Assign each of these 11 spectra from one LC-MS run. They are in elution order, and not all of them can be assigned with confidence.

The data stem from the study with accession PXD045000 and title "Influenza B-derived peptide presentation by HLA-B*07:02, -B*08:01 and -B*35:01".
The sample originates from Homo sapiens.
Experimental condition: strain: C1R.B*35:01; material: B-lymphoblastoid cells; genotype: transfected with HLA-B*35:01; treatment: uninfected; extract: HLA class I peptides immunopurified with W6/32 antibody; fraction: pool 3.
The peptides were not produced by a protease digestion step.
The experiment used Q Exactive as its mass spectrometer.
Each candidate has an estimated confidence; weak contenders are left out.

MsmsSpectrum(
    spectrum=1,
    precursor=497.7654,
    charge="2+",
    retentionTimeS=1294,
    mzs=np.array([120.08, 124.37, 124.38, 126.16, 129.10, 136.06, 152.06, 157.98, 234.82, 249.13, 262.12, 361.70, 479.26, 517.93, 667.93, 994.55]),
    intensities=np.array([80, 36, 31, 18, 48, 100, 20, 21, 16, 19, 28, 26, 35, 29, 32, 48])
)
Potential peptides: unknown

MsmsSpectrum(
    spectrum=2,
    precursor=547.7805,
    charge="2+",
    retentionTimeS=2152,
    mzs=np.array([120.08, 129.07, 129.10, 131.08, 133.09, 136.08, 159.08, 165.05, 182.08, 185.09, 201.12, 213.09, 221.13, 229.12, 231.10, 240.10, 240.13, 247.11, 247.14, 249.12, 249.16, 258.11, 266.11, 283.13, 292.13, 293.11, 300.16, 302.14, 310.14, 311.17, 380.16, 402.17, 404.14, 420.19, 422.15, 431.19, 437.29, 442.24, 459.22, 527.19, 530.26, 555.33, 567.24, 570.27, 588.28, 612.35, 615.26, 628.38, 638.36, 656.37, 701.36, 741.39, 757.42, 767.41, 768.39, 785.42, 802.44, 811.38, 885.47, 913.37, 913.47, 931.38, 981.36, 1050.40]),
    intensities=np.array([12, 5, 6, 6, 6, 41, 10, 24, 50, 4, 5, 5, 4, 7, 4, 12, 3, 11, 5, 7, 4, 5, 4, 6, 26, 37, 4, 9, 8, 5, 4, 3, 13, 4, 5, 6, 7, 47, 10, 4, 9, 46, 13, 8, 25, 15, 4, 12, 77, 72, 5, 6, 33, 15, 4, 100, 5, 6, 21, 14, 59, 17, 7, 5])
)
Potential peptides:
1) RVADLTEQY | 0.95
Explained peaks:
mz,ion
136.08,immonium Y
182.08,y1
201.12,int(DL-CO)
213.09,int(TE-H2O)
229.12,int(DL)
231.10,int(TE)
240.10,int(EQ-H2O)
258.11,int(EQ)
292.13,y2-H2O
293.11,y2-NH3
300.16,int(ADL)
310.14,y2
422.15,y3-NH3
442.24,b4
555.33,b5
628.38,a6
638.36,b6-H2O
656.37,b6
757.42,a7
767.41,b7-H2O
768.39,b7-NH3
785.42,b7
885.47,a8
913.47,b8

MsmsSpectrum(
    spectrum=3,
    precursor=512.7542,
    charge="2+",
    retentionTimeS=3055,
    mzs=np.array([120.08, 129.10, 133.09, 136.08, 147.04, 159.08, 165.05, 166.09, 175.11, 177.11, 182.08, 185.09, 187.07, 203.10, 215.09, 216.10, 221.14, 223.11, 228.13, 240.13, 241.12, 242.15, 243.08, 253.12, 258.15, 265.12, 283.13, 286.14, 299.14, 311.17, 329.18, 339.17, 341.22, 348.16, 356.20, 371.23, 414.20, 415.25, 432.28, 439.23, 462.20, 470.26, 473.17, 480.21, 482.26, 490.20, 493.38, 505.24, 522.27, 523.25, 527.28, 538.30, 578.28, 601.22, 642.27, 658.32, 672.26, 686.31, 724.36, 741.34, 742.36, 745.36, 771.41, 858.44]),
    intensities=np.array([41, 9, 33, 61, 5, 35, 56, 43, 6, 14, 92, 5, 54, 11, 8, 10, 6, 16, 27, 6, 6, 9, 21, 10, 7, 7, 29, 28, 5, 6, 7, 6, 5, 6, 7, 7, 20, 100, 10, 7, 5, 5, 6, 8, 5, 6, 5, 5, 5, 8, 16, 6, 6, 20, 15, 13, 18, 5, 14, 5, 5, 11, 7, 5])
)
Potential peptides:
1) DAVQLNTTY | 0.98
Explained peaks:
mz,ion
136.08,immonium Y
159.08,a2
182.08,y1
187.07,b2
258.15,a3
265.12,y2-H2O
283.13,y2
286.14,b3
311.17,int(LNT-H2O)
329.18,int(LNT)
341.22,int(VQL)
356.20,int(QLN)
414.20,b4
480.21,y4-H2O
527.28,b5
724.36,b7-H2O

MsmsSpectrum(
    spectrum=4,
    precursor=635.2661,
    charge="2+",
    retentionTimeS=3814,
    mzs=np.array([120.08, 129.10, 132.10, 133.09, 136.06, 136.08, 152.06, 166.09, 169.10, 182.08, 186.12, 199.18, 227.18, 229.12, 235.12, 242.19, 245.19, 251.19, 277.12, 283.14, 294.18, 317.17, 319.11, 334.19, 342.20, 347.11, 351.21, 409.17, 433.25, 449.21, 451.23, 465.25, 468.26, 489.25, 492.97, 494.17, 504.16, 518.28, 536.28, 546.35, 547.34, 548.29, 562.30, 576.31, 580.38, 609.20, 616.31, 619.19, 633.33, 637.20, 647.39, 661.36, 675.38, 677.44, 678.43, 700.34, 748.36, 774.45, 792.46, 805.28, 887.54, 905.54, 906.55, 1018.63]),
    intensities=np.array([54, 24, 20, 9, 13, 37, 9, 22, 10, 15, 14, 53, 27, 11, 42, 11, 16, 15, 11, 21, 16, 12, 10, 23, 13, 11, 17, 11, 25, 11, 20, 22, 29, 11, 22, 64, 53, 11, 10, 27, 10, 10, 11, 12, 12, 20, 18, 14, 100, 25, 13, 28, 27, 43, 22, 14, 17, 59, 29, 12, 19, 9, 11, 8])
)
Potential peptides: not identified

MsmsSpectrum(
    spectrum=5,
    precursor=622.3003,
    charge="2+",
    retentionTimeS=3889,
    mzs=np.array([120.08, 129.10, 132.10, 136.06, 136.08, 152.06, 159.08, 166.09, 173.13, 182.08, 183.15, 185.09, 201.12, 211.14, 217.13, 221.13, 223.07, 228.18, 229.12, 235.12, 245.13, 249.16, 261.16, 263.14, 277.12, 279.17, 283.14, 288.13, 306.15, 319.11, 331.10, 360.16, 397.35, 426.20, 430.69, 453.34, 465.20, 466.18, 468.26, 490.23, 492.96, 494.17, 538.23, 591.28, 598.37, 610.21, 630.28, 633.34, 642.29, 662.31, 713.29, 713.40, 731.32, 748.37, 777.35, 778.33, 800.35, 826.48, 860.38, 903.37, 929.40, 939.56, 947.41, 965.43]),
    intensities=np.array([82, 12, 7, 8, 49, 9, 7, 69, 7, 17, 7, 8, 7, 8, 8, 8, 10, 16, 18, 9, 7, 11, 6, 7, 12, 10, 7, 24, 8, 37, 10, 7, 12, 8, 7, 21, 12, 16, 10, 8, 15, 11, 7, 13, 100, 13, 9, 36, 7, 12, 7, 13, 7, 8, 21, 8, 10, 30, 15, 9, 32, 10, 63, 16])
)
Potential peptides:
1) FPSSATADTSIF | 0.99
Explained peaks:
mz,ion
166.09,y1
217.13,a2
245.13,b2
261.16,y2-H2O
279.17,y2
490.23,b5
591.28,b6
662.31,b7
777.35,b8
860.38,b9-H2O
947.41,b10-H2O
965.43,b10

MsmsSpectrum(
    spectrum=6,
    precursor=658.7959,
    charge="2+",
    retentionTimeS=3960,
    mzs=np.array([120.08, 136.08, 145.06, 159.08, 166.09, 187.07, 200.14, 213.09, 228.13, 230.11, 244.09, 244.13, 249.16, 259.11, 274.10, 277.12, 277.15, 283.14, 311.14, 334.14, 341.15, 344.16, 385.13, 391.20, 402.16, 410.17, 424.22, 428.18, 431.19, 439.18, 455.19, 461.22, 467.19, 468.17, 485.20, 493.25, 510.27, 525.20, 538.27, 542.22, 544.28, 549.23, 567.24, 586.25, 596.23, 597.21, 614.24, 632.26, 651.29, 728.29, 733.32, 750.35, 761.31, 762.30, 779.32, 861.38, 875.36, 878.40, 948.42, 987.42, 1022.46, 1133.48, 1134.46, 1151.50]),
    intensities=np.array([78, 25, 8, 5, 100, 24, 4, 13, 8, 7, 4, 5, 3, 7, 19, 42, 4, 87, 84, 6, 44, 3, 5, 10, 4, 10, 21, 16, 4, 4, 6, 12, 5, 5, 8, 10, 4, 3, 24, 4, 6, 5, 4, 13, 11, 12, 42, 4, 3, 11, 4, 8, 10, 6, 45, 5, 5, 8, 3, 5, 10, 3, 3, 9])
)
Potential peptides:
1) FYLNPDQSGEF | 0.98
Explained peaks:
mz,ion
136.08,immonium Y
145.06,int(SG)
159.08,int(GE-CO)
166.09,y1
187.07,int(GE)
200.14,int(LN-CO)
213.09,int(PD)
228.13,int(LN)
244.09,int(DQ)
249.16,int(YL-CO)
274.10,int(SGE)
277.12,y2-H2O
277.15,int(YL)
283.14,a2
311.14,b2
334.14,y3-H2O
341.15,int(PDQ)
391.20,int(YLN)
402.16,int(QSGE)
424.22,b3
428.18,int(PDQS)
439.18,y4
455.19,int(NPDQ)
485.20,int(PDQSG)
510.27,a4
538.27,b4
549.23,y5-H2O
567.24,y5
614.24,int(PDQSGE)
733.32,b6-NH3
750.35,b6
761.31,y7-H2O
779.32,y7
861.38,b7-NH3
875.36,y8-H2O
878.40,b7
1022.46,b9
1133.48,b10-H2O
1134.46,b10-NH3
1151.50,b10

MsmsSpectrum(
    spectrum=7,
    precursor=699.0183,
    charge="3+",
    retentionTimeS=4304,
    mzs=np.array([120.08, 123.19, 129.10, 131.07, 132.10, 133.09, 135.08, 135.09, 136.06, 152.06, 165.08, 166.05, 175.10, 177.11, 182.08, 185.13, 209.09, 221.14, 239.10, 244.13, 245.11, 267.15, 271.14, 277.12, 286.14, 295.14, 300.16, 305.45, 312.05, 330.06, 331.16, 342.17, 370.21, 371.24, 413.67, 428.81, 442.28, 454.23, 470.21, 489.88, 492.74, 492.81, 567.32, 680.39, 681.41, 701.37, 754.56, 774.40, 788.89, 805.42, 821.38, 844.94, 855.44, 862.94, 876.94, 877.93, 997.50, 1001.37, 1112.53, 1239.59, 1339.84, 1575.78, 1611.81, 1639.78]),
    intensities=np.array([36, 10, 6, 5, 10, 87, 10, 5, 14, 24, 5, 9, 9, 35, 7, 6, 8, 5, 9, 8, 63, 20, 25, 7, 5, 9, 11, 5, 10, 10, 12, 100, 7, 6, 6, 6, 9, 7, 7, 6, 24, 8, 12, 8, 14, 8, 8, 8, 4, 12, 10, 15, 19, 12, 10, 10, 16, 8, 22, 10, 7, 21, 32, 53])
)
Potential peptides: no reliable match

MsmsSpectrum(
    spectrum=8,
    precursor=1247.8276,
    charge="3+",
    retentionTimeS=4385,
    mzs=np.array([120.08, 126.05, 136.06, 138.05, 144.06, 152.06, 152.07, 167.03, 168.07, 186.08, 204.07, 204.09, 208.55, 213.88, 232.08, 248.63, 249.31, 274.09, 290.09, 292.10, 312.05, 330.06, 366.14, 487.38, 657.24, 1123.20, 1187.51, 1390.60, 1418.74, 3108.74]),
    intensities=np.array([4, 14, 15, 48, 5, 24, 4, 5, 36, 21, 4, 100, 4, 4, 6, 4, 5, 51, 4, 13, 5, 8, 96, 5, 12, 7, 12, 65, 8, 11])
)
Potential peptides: no confident match

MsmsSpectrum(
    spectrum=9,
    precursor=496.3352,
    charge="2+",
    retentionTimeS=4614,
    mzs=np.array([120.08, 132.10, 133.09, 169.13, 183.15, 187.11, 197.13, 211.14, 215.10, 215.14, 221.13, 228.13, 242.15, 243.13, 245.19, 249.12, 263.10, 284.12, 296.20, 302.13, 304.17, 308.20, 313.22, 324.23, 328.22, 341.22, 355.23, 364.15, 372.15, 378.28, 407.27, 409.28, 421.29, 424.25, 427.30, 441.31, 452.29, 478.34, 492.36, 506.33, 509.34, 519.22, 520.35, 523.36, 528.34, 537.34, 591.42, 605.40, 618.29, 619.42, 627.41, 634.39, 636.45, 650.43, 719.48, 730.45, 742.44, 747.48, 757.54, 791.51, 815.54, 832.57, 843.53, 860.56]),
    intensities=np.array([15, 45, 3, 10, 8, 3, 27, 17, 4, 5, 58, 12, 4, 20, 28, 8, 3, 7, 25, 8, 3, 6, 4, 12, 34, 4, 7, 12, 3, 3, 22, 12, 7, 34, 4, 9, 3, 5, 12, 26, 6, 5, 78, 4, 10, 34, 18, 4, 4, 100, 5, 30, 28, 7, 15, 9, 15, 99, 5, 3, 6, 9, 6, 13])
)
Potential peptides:
1) LPLPVVQLL | 0.98
Explained peaks:
mz,ion
132.10,y1
169.13,int(PV-CO)
183.15,a2
197.13,int(PV)
211.14,b2
228.13,int(VQ)
242.15,int(QL)
245.19,y2
296.20,int(PVV)
308.20,int(PLP)
324.23,b3
341.22,int(VQL)
355.23,y3-H2O
407.27,int(PLPV)
409.28,int(LPVV)
421.29,b4
424.25,int(PVVQ)
506.33,int(PLPVV)
520.35,b5
537.34,int(PVVQL)
591.42,a6
619.42,b6
634.39,int(PLPVVQ)
719.48,a7
730.45,b7-NH3
747.48,b7
832.57,a8
843.53,b8-NH3
860.56,b8

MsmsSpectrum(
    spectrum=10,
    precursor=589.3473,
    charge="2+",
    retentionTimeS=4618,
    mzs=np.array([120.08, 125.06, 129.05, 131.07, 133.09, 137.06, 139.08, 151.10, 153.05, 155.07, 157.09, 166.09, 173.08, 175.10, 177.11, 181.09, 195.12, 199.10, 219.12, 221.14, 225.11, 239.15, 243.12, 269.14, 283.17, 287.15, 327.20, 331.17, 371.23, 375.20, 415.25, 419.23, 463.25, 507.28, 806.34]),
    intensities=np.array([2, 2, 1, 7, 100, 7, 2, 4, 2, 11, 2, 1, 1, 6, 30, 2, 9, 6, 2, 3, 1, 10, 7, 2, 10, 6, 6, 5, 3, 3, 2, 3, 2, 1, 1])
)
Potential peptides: no confident match

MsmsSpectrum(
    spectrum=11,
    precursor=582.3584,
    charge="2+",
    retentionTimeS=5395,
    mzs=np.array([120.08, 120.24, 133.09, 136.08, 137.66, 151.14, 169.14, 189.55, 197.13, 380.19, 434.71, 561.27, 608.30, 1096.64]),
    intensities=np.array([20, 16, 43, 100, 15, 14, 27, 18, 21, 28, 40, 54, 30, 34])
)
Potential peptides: no reliable match